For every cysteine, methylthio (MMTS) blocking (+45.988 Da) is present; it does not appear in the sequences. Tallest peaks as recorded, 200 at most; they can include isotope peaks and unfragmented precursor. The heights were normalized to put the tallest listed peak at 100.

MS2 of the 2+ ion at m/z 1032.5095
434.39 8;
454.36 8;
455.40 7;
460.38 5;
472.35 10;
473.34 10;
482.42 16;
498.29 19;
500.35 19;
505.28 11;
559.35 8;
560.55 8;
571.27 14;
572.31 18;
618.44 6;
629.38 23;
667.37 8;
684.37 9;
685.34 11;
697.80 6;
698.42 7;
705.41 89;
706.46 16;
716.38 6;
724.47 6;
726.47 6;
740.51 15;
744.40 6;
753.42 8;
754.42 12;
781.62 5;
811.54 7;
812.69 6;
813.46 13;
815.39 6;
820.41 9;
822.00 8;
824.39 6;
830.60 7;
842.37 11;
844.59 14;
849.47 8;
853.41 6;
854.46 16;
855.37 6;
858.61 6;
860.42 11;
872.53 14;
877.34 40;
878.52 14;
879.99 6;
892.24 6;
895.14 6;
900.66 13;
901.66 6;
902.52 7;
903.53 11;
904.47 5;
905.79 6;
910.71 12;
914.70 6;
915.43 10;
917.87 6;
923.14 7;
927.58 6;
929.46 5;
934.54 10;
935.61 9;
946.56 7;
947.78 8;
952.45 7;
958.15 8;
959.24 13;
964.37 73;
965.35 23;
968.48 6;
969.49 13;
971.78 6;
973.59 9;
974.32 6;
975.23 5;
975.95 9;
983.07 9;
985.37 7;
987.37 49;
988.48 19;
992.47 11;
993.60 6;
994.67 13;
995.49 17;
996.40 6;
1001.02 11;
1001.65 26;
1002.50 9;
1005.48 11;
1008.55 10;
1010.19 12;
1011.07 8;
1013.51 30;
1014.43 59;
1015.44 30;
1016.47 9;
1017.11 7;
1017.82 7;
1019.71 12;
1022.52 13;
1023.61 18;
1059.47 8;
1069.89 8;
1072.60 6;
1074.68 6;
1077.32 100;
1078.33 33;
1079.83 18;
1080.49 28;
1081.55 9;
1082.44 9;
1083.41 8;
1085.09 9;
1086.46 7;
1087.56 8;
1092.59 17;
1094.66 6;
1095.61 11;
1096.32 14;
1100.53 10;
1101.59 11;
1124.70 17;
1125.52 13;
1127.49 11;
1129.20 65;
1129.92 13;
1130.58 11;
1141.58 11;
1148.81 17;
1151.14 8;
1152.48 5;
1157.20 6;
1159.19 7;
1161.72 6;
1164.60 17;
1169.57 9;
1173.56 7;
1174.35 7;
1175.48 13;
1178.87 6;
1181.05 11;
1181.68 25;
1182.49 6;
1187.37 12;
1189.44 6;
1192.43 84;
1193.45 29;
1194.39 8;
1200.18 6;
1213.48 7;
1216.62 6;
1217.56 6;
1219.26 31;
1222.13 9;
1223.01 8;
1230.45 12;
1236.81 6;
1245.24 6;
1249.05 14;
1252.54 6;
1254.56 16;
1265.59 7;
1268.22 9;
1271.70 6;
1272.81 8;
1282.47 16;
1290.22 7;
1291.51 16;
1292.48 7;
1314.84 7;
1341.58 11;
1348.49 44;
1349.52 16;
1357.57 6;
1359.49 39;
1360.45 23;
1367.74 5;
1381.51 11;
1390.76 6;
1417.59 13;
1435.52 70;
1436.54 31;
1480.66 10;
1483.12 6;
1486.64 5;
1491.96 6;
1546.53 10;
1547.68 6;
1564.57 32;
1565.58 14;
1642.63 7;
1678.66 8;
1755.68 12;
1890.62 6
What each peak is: 1077.32 is y10 | 705.41 is y6 | 1192.43 is y11 | 964.37 is y9 | 1435.52 is y14 | 987.37 is b9 | 1348.49 is y13 | 877.34 is y8 | 1359.49 is b13 | 1078.33 is y10 iso1 | 1564.57 is y15 | 1436.54 is y14 iso1 | 1193.45 is y11 iso1 | 1360.45 is b13 iso1 | 965.35 is y9 iso1 | 988.48 is b9 iso1 | 1023.61 is precursor-H2O²⁺ | 706.46 is y6 iso1 | 1349.52 is y13 iso1 | 1291.51 is y12 | 878.52 is y8 iso1 | 1565.58 is y15 iso1 | 1417.59 is y14-H2O | 1187.37 is b11 | 1341.58 is b13-H2O | 903.53 is y17²⁺ | 1100.53 is b10 | 820.41 is y7 | 1059.47 is y10-H2O | 1174.35 is y11-H2O | 1292.48 is y12 iso1 | 716.38 is b6
Candidate peptides:
1) (-17.03)-QFKLESGVDLSGDSLAMQR | uncertain, 50%
2) (-17.03)-QFKIESGVDLSGDSLAMQR | uncertain, 50%
Precursor neutral mass: 2063.004 Da

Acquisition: Digest: trypsin. Data acquired on LTQ Orbitrap Velos. The fragment scans are low resolution (about ±0.5 m/z).